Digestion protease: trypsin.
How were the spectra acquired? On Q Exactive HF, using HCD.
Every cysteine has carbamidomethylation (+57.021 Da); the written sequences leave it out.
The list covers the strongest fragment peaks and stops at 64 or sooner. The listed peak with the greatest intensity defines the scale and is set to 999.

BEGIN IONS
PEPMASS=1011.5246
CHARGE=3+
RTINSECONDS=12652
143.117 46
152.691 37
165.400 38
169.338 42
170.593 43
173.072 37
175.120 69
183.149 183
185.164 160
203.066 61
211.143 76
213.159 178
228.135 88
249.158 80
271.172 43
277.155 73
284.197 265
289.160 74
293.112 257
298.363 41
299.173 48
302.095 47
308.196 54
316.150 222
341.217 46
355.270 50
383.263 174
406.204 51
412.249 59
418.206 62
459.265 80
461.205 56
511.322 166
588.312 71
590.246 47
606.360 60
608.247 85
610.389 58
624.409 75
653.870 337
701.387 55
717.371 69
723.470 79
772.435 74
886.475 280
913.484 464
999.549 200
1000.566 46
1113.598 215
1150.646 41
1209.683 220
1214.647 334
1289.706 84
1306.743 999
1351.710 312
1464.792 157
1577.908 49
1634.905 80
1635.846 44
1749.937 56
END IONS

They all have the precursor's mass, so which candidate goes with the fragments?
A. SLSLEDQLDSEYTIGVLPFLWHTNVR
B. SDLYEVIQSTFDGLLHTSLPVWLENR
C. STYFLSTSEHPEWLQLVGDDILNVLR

Option B. Series b and y, matched ions: 1 for A, 15 for B and 1 for C.

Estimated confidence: confident
Explained peaks: 913.484 [y7], 1214.647 [y10], 1351.710 [y11], 284.197 [int. GLL], 316.150 [b3], 1113.598 [y9], 1464.792 [y12], 608.247 [b5], 1634.905 [y14], 289.160 [y2], 175.120 [y1], 717.371 [y5], 418.206 [y3], 203.066 [b2], 1749.937 [y15], 461.205 [b4-H2O], 1577.908 [y13], 590.246 [b5-H2O], 341.217 [int. VIQ]